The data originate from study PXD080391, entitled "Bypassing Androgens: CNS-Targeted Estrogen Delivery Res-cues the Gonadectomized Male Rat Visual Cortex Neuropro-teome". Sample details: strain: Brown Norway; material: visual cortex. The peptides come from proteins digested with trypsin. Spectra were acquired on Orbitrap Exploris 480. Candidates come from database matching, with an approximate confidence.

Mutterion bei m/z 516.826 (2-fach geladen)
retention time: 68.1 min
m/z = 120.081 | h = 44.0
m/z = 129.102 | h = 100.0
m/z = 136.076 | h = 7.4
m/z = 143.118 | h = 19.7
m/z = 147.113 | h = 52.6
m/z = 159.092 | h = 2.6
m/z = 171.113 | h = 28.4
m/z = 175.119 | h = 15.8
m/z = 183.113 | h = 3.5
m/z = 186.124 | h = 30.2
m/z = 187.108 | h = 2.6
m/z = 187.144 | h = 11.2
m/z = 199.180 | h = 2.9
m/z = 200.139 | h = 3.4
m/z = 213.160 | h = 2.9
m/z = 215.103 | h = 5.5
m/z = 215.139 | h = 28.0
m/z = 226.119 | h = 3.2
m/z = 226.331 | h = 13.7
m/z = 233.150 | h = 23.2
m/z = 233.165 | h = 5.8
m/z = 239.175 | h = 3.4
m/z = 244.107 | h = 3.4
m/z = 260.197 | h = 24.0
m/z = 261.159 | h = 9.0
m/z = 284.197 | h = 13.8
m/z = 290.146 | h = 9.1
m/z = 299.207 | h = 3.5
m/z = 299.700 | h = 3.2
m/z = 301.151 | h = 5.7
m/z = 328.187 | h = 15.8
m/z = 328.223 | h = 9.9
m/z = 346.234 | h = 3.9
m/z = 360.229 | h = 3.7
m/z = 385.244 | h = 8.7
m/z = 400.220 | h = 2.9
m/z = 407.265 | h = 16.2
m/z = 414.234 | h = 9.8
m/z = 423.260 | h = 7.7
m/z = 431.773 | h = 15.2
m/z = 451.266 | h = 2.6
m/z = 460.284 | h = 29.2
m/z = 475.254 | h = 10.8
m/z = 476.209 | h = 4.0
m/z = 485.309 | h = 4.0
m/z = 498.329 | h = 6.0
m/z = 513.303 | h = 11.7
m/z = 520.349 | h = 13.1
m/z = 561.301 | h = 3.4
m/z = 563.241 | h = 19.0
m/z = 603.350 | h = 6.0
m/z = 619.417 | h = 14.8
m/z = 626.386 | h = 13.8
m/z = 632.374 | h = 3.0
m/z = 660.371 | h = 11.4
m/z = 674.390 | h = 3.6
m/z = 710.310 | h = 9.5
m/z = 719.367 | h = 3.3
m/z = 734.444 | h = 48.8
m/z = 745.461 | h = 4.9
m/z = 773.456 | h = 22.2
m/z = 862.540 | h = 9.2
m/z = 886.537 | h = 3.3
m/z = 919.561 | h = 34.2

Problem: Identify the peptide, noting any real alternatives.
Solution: VATLLQLFK
Confidence: 0.95
Other possibilities: none in contention

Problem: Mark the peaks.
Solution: 129.102 [y1-H2O] | 147.113 [y1] | 120.081 [F immonium] | 171.113 [b2] | 143.118 [a2] | 407.265 [y3] | 431.773 [y7^2] | 626.386 [b6] | 328.223 [TLL internal] | 862.540 [y7] | 385.244 [b4] | 423.260 [y7-NH3^2] | 498.329 [b5] | 886.537 [b8]